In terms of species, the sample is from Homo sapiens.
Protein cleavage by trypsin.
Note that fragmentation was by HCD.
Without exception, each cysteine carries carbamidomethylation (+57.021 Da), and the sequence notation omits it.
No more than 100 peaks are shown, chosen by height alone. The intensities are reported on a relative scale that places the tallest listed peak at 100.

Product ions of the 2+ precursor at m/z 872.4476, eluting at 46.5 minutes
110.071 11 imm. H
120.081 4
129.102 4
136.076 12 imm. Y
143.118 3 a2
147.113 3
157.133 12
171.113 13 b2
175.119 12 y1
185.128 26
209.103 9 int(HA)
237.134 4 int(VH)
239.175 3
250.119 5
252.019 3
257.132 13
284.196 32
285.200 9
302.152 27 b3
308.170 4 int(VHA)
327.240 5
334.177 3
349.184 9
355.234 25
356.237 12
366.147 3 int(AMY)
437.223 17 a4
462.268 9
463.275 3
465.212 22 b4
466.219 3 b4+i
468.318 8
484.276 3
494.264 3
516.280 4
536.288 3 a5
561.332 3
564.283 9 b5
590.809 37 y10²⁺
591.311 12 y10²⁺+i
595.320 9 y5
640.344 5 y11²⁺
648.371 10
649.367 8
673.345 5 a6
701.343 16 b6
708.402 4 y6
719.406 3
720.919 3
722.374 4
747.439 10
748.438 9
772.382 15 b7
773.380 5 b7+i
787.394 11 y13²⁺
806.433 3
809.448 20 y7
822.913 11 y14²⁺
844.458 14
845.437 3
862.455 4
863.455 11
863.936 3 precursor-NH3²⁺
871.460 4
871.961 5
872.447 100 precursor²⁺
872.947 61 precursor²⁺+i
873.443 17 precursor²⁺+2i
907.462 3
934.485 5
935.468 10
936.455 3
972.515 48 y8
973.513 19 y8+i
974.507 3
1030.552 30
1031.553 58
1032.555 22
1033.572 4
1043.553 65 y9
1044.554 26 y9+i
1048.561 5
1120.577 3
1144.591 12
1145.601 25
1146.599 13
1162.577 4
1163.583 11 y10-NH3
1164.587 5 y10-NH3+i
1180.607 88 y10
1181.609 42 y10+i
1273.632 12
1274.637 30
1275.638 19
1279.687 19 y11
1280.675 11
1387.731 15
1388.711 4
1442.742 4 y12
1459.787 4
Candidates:
1. VAMYVHAYTLYSAVR, probability 0.99
Modifications: none
Formula: C81H122N20O21S
Calculated mass: 1742.8814 Da
Precursor error: -0.4 ppm
Bonds covered: 11 of 14
Protein: Proteasome subunit alpha type-3 (PSMA3, P25788)
Location: 116-130
Species: Homo sapiens
Measured neutral mass: 1742.881 Da
Residues the ladder does not order: Y11-V14